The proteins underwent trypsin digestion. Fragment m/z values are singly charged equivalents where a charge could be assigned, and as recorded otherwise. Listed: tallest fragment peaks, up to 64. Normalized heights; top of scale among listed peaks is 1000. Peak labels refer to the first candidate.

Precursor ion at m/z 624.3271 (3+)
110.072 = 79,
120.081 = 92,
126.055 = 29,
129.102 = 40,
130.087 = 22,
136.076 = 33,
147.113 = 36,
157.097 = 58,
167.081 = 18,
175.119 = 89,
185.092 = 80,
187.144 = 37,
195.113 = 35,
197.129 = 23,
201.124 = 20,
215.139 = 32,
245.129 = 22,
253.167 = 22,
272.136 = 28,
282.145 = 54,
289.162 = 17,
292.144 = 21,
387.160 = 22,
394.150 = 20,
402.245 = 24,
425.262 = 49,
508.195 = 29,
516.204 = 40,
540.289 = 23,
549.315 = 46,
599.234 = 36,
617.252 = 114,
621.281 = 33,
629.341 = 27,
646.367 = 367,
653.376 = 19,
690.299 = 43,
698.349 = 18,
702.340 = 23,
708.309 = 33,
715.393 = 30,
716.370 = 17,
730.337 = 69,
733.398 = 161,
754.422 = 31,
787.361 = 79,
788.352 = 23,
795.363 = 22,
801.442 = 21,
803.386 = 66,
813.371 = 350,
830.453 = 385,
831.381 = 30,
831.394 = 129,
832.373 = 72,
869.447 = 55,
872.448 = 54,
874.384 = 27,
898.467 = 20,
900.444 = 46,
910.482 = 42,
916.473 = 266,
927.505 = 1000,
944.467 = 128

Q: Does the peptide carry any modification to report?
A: Modifications to report: none.

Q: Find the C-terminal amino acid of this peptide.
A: R = arginine.

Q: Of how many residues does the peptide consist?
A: 16 residues.

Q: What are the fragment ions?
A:
927.505: y8
830.453: y7
646.367: y5
813.371: b7-H2O
916.473: a8
733.398: y6
944.467: b8
617.252: b5
120.081: F immonium
175.119: y1
185.092: internal-PS
730.337: b6
803.386: a7
157.097: internal-PS-CO
282.145: internal-PPS
549.315: y4
910.482: y8-NH3
516.204: b4
187.144: internal-TI-CO
195.113: internal-PP
215.139: internal-TI
831.381: b7
715.393: y6-H2O
272.136: b2
629.341: y5-NH3
402.245: y3
197.129: internal-TI-H2O
702.340: a6
387.160: b3
245.129: internal-PF
167.081: internal-PS-H2O
716.370: y6-NH3
289.162: y2

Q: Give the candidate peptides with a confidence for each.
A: DRDETITIPPSPFLNR
Estimated probability: 99%

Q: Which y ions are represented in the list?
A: y1, y2, y3, y4, y5, y6, y7 and y8.